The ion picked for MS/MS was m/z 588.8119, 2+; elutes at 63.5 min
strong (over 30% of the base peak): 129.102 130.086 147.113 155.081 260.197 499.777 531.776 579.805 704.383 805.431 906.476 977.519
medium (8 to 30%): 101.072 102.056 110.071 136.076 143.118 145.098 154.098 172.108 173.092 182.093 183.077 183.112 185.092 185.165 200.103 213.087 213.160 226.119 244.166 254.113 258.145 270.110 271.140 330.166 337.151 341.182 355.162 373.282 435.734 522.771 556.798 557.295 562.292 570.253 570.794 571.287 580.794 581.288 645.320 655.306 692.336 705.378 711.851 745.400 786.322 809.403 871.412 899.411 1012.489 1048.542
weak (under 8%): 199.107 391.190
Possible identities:
1. QAATTDSELLK (0.99)
Modifications: none
Chemical formula: C49H85N13O20
Precursor mass error: +5.0 ppm
Protein: Talin-2 (TLN2, Q9Y4G6)
Protein positions: 758-768
Taxon: Homo sapiens
Measured neutral mass: 1175.609 Da
Residues the ladder does not order: Q1-A2, D6-E8
Peak identities:
101.072 a1
102.056 immonium E
129.102 y1-H2O
130.086 y1-NH3
145.098 internal-AT-CO
147.113 y1
155.081 internal-AT-H2O
172.108 a2
173.092 internal-AT
182.093 b2-H2O
183.077 b2-NH3
200.103 b2
254.113 b3-NH3
260.197 y2
271.140 b3
330.166 internal-SEL
355.162 b4-NH3
373.282 y3
570.253 b6-H2O
579.805 prec-H2O 2+
704.383 y6
786.322 b8-H2O
805.431 y7
899.411 b9-H2O
906.476 y8
977.519 y9
1012.489 b10-H2O

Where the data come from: The material is from Homo sapiens. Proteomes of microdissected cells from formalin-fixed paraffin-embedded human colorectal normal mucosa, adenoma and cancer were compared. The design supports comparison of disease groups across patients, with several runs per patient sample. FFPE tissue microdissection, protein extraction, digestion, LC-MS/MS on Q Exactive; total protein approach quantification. Sample details: material: colorectal tissue, microdissected cells (FFPE); clinical group: adenoma. How were the ions fragmented? By HCD.